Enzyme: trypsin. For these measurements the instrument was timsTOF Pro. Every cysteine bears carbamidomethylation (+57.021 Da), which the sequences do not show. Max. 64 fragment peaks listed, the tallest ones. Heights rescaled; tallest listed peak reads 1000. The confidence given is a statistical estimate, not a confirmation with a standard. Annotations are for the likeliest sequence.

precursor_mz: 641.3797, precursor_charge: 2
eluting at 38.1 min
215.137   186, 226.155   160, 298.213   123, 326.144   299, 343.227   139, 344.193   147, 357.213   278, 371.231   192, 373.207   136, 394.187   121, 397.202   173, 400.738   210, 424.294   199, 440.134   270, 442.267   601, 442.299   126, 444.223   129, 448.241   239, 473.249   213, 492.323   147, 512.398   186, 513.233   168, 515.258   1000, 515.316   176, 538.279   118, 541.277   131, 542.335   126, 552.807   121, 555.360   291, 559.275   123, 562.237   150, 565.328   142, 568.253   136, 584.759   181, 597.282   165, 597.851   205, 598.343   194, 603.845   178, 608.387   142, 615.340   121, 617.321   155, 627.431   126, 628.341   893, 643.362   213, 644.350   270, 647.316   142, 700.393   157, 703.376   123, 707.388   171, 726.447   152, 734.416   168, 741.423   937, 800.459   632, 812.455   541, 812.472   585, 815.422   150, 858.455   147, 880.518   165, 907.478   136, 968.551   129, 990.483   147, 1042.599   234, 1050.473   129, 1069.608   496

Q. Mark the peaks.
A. {"298.213": "int(ALI)", "371.231": "b4", "444.223": "y4", "515.258": "y5", "628.341": "y6", "741.423": "y7", "812.455": "y8", "968.551": "y10", "1069.608": "y11"}

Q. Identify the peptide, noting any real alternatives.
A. VLTGVALIAPDGR
Probability: 99%

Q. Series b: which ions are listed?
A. b4.

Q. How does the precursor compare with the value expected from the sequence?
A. The calculated value is m/z 641.3799, and the resulting error is -0.3 ppm.